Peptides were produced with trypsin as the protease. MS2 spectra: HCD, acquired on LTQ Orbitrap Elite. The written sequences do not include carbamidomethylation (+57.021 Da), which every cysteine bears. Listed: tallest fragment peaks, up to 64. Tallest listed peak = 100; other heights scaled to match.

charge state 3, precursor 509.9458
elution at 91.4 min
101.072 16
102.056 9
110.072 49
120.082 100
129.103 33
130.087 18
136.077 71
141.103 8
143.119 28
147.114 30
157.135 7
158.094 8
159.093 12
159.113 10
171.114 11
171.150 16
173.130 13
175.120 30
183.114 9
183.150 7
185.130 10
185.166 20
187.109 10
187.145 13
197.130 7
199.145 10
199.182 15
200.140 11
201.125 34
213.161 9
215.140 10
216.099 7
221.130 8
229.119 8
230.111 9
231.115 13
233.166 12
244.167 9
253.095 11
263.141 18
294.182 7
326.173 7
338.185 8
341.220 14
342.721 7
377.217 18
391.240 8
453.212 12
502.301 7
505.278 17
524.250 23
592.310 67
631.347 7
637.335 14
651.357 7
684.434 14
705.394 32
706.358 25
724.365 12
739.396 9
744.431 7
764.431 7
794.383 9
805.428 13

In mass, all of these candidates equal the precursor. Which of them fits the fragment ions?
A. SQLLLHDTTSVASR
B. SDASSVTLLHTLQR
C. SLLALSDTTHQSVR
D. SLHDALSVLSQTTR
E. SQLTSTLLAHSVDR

D. b and y ions with a match: 3 for A, 1 for B, 2 for C, 11 for D and 2 for E.

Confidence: 99%
Fragment ions: immonium Q = 101.072, immonium H = 110.072, y1-NH3 = 158.094, a2 = 173.130, y1 = 175.120, b2-H2O = 183.114, b2 = 201.125, b3 = 338.185, y3 = 377.217, b4 = 453.212, y4 = 505.278, b5 = 524.250, y5 = 592.310, b6 = 637.335, y6 = 705.394, b7-H2O = 706.358, b7 = 724.365, b8-H2O = 805.428